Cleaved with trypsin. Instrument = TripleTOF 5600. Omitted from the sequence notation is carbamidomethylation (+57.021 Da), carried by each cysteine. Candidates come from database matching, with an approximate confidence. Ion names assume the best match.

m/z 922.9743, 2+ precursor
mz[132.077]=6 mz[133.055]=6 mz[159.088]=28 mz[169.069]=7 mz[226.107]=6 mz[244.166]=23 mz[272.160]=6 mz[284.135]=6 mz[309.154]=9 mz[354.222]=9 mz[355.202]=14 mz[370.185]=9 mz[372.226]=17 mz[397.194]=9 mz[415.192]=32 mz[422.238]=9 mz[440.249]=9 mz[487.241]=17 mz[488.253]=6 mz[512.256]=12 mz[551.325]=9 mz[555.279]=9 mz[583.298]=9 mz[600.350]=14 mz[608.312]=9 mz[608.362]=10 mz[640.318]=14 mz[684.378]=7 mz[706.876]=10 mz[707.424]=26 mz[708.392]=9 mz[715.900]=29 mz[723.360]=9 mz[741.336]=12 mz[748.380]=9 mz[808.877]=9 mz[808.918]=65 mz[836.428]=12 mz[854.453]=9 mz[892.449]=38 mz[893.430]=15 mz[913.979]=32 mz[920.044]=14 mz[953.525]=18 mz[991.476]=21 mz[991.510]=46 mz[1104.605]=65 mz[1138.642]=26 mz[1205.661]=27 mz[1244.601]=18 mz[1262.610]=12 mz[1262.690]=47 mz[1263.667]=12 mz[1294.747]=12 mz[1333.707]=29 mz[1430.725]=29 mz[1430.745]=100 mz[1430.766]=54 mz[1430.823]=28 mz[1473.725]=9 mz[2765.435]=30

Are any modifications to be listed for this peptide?
Nope.

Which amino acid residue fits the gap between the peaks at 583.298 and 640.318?
A difference of 57.020 is observed; it matches glycine (G), residue mass 57.021.

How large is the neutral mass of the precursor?
It is 1843.934 Da, since (m/z − 1.00728) × 2 gives that value.

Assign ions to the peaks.
y2	244.166
y3	372.226
y5	600.350
y7	892.449
y8	991.510
y9	1104.605
y10	1205.661
y11	1262.690
y12	1333.707
y13	1430.745
y14^2	808.918
b3	415.192
b4	512.256
b5	583.298
b6	640.318
b8	854.453
b9	953.525
b13	1473.725
y3-17	355.202
y13-18^2	706.876
b3-18	397.194
b7-18	723.360
b8-18	836.428
precursor-18^2	913.979
int(GTI)	272.160

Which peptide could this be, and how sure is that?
{"LDWPAGTIVYEIDQPK": 0.99}